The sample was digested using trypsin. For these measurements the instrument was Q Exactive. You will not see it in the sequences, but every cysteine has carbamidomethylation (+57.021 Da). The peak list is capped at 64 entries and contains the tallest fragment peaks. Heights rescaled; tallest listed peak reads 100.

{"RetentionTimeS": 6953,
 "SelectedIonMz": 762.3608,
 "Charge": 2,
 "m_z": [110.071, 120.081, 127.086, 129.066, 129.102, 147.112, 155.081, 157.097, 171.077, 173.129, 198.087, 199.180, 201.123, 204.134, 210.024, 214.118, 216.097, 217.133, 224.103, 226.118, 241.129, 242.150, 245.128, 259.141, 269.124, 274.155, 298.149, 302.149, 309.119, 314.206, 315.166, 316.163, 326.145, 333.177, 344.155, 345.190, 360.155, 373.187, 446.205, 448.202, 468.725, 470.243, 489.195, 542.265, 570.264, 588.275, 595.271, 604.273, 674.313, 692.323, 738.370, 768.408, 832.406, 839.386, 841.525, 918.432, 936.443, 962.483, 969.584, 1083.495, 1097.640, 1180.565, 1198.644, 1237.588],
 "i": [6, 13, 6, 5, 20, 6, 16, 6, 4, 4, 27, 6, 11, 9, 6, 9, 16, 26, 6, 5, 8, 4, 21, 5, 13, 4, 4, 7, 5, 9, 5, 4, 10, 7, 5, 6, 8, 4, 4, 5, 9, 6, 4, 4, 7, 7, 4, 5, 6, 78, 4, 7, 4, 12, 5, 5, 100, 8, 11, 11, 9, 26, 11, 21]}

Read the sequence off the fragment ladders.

The precursor at m/z 762.3608 with charge 2+ has a neutral mass of 1522.707 Da.

Series: y; read from: C-terminus; start: water plus a proton (19.018):
y1 147.112: +128.094 = K
y2 204.134: +57.022 = G
y3 333.177: +129.043 = E
y4 448.202: +115.025 = D
y5 595.271: +147.069 = F
y6 692.323: +97.052 = P
y7 839.386: +147.063 = F
y8 936.443: +97.057 = P
y10 1180.565: +244.122 = maybe F + P, or L/I + M; order not shown
y11 1237.588: +57.023 = G
Subtracting the last y ion from MH+: 286.13 = a gap of unknown composition

The b series is read from the N-terminus and starts from a proton (1.007):
b? 129.066: +128.059 = maybe Q, or A + G; order not shown
b? 216.097: +87.031 = S
b? 344.155: +128.058 = maybe Q, or A + G; order not shown
b? 588.275: +244.120 = maybe F + P, or L/I + M; order not shown

Given the precursor mass, the b ion at 216.097 and the y ion at 1237.588 break bonds that are 71.04 apart: A

These steps get as far as [128.059 Da]SAG[244.120 Da]PFPFDEGK, leaving the gaps open.

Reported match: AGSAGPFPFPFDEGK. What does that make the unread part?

128.059: AG, 128.059 by calculation
244.120: PF, 244.121 by calculation
Calculated mass 1522.709 Da; observed 1522.707 Da.

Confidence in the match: 0.99
Explained peaks:
mz,ion
147.112,y1
204.134,y2
333.177,y3
448.202,y4
595.271,y5
692.323,y6
839.386,y7
936.443,y8
468.725,y8²⁺
1180.565,y10
1237.588,y11
129.066,b2
216.097,b3
344.155,b5
588.275,b7
129.102,y1-H2O
315.166,y3-H2O
674.313,y6-H2O
918.432,y8-H2O
198.087,b3-H2O
269.124,b4-H2O
326.145,b5-H2O
570.264,b7-H2O
316.163,a5
127.086,internal GP-CO
155.081,internal GP
217.133,internal PF-CO
226.118,internal AGP
245.128,internal PF
302.149,internal GPF
360.155,internal PFD
373.187,internal AGPF
489.195,internal PFDE
604.273,internal PFPFD
120.081,imm F